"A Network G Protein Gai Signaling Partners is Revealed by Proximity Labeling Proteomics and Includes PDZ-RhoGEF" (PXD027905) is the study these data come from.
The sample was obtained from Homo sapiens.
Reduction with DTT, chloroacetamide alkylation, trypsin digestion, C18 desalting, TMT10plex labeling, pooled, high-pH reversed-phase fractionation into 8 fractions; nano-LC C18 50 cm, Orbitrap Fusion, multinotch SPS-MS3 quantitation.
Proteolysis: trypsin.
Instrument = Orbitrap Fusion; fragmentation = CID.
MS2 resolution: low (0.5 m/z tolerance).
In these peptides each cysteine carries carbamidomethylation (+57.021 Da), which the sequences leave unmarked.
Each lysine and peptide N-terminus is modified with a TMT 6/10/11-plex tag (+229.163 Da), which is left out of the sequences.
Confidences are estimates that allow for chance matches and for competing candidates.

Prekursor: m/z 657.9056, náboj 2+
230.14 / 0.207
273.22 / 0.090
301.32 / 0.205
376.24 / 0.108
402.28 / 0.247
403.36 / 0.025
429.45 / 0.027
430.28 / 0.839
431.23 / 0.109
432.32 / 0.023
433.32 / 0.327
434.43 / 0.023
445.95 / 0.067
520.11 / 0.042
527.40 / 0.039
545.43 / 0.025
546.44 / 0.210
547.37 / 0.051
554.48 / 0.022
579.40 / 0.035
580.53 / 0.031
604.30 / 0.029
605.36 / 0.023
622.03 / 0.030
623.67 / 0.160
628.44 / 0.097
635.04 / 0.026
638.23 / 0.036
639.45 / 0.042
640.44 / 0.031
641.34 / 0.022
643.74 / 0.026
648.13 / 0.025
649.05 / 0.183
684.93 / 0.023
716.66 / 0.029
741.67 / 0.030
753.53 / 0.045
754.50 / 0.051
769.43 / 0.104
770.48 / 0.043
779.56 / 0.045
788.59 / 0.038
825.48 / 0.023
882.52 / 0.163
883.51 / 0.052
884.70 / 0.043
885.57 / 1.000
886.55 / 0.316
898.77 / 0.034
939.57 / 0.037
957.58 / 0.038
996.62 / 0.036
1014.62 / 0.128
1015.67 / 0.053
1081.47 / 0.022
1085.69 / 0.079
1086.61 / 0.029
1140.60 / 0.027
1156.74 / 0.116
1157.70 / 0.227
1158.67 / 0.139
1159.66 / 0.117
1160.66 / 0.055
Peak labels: 376.24 is y1 +K; 433.32 is y2 +G; 546.44 is y3 +L; 788.59 is y5 +EI; 885.57 is y6 +P; 1014.62 is y7 +E; 301.32 is b1 +A; 430.28 is b2 +E; 527.40 is b3 +P; 769.43 is b5 +EI; 882.52 is b6 +L; 939.57 is b7 +G; 996.62 is y7-H2O; 273.22 is a1; 402.28 is a2; 628.44 is a4; 649.05 is precursor-H2O^2; 431.23 is b2 isotope; 434.43 is y2 isotope; 547.37 is y3 isotope; 883.51 is b6 isotope; 886.55 is y6 isotope; 1015.67 is y7 isotope
Shortlist:
* AEPEILGK	secure, 99%
Modified residues: only the fixed ones
Theoretical neutral mass: 1313.7960 Da
Precursor mass error: +0.5 ppm
Explained intensity: 67%
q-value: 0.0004
Source protein: G protein-regulated inducer of neurite outgrowth 1 (GPRIN1, Q7Z2K8)
Protein positions: 185-192
Observed mass: 1313.797 Da
Residues whose order the peaks leave open: E4-I5